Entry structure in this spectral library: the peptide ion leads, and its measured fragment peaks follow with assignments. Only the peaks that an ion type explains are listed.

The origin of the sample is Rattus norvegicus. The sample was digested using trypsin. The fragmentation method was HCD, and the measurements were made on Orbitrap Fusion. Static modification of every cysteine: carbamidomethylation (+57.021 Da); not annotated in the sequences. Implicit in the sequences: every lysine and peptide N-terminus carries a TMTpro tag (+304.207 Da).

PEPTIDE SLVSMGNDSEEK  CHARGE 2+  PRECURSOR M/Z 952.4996
305.215=71% = intact tag|364.252=10% = a1|392.247=100% = b1|451.320=67% = y1|477.336=22% = a2|487.321=11% = b2-H2O
505.331=65% = b2|576.404=16% = a3|580.363=28% = y2|604.399=63% = b3|673.420=12% = b4-H2O|691.431=35% = b4
709.405=10% = y3|796.437=37% = y4|804.461=6% = b5-H2O|822.472=11% = b5|879.493=9% = b6|911.463=10% = y5
1082.527=11% = y7|1108.562=10% = b8|1213.562=7% = y8|1214.573=10% = y8 isotope|1283.585=7% = y9-NH3|1300.602=14% = y9
Estimated probability: 99%

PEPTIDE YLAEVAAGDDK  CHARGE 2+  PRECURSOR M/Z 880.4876
136.076=2% = imm Y|300.155=3% = internal-AEV|305.214=48% = intact tag|314.171=5% = internal-LAE|440.282=34% = a1|451.320=60% = y1
468.277=100% = b1|548.337=3% = y2-H2O|553.366=9% = a2|566.346=38% = y2|581.361=55% = b2|624.404=5% = a3
652.398=44% = b3|681.373=9% = y3|738.395=37% = y4|753.446=12% = a4|781.441=90% = b4|809.432=33% = y5
951.546=38% = b6|979.537=17% = y7|1022.582=16% = b7|1079.602=4% = b8|1090.568=3% = y8-H2O|1108.580=13% = y8
1179.616=14% = y9|1194.632=10% = b9|1292.702=9% = y10|1309.658=10% = b10
Estimated probability: 99%

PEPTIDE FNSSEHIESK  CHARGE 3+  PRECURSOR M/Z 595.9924
120.081=10% = imm F|223.155=16% = internal-HI-CO|249.098=7% = internal-EH-H2O|251.150=9% = internal-HI|267.108=9% = internal-EH|305.214=39% = intact tag
354.141=4% = internal-SEH|424.287=6% = a1|451.320=39% = y1|452.283=22% = b1|459.272=7% = y5²⁺|494.743=6% = b6-H2O²⁺
503.749=49% = b6²⁺|538.352=42% = y2|560.290=8% = b7²⁺|566.326=11% = b2|625.362=4% = a3|635.347=5% = b3-H2O
649.383=15% = y3-H2O|653.358=13% = b3|667.394=71% = y3|712.394=5% = a4|722.378=11% = b4-H2O|740.390=22% = b4
780.478=32% = y4|841.437=24% = a5|851.421=17% = b5-H2O|869.432=100% = b5|917.538=6% = y5|1006.492=11% = b6
Estimated probability: 99%

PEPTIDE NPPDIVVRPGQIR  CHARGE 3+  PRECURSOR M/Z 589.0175
158.092=7% = y1-NH3|175.119=44% = y1|185.165=6% = internal-IV-CO|213.087=6% = internal-PD|213.160=4% = internal-IV|283.140=5% = internal-PGQ
288.203=4% = y2|305.214=20% = intact tag|310.140=19% = internal-PPD|326.171=5% = internal-PDI|391.262=7% = a1|419.257=61% = b1
423.224=6% = internal-PPDI|519.332=100% = y9²⁺|522.292=6% = internal-PPDIV|553.309=8% = y5-NH3|570.335=41% = y5|576.845=4% = y10²⁺
625.372=7% = y11²⁺|665.385=38% = y12-NH3²⁺|673.898=67% = y12²⁺|709.410=12% = y6-NH3|728.389=26% = b4|739.425=6% = b11²⁺
808.478=21% = y7-NH3|841.474=9% = b5|907.546=15% = y8-NH3|1020.632=5% = y9-NH3|1022.589=15% = b7-NH3|1037.655=4% = y9
1135.656=6% = y10-NH3|1232.710=8% = y11-NH3|1329.764=9% = y12-NH3
Estimated probability: 99%